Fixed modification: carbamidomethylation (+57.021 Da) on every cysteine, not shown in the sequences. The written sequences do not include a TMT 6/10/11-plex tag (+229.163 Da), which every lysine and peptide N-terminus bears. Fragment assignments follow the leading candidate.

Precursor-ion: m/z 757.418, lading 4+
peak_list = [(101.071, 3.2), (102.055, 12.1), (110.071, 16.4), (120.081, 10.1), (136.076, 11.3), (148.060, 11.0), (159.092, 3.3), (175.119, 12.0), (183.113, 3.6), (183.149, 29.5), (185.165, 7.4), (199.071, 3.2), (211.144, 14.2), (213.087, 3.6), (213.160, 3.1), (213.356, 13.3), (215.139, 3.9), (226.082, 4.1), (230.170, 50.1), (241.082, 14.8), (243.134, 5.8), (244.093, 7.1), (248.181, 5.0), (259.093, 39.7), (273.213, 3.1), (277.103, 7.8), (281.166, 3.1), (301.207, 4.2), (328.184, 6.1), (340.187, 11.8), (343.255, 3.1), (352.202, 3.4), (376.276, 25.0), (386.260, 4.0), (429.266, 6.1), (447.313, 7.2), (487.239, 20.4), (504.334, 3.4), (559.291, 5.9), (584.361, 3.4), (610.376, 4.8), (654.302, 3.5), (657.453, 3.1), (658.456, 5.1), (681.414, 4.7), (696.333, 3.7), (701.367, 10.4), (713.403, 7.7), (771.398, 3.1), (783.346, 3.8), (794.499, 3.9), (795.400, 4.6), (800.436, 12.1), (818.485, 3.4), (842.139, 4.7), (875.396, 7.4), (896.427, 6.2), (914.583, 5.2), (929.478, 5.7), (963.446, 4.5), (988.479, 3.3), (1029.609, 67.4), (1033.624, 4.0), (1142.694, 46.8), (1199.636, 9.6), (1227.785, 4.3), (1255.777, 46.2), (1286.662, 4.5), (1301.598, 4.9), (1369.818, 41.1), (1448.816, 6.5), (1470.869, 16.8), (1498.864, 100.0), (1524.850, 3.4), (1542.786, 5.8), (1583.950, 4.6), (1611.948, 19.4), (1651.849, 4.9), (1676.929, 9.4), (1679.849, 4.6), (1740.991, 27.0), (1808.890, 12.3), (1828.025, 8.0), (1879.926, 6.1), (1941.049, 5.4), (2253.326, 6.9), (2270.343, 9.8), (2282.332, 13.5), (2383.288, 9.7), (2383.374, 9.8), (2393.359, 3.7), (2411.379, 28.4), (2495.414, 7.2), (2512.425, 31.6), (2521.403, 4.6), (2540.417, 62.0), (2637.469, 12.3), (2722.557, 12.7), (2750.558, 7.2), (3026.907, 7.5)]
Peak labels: 148.060 -> y1; 277.103 -> y2; 487.239 -> y4; 1199.636 -> y8; 1286.662 -> y9; 301.207 -> b1; 429.266 -> b3; 914.583 -> b6; 1029.609 -> b7; 1142.694 -> b8; 1255.777 -> b9; 1369.818 -> b10; 1498.864 -> b11; 1611.948 -> b12; 1740.991 -> b13; 1828.025 -> b14; 2282.332 -> b16; 2411.379 -> b17; 2540.417 -> b18; 2637.469 -> b19; 2750.558 -> b20; 259.093 -> y2-H2O; 2393.359 -> b17-H2O; 273.213 -> a1; 1227.785 -> a9; 1470.869 -> a11; 1583.950 -> a12; 2383.374 -> a17; 2512.425 -> a18; 2722.557 -> a20; 183.149 -> internal PI-CO; 211.144 -> internal PI; 215.139 -> internal EL-CO; 226.082 -> internal NE-H2O; 243.134 -> internal EL; 244.093 -> internal NE; 340.187 -> internal EPI; 584.361 -> internal PKE; 713.403 -> internal PKEE; 102.055 -> Imm-E; 230.170 -> tag ion
Peptide: AGAAGKDLLNELESPKEEPIEE, 99%
Formula: C124[13C]12H223N28[15N]3O45
Calculated mass: 3025.6428 Da
Bond coverage: 17 of 21
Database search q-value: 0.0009
Organism: Homo sapiens
Stretches of unproven order: G2-A3, A4-K6, P15-K16

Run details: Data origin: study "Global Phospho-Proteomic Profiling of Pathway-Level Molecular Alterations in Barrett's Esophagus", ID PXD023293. The sample is from Homo sapiens. Sample conditions: material: esophageal biopsy; multiplexed: Barrett's esophagus, paired adjacent normal and non-Barrett's control biopsies. Digestion enzyme: trypsin. Spectra were acquired on Q Exactive HF-X. Where isotope peaks gave a fragment's charge, it was converted to its singly charged m/z.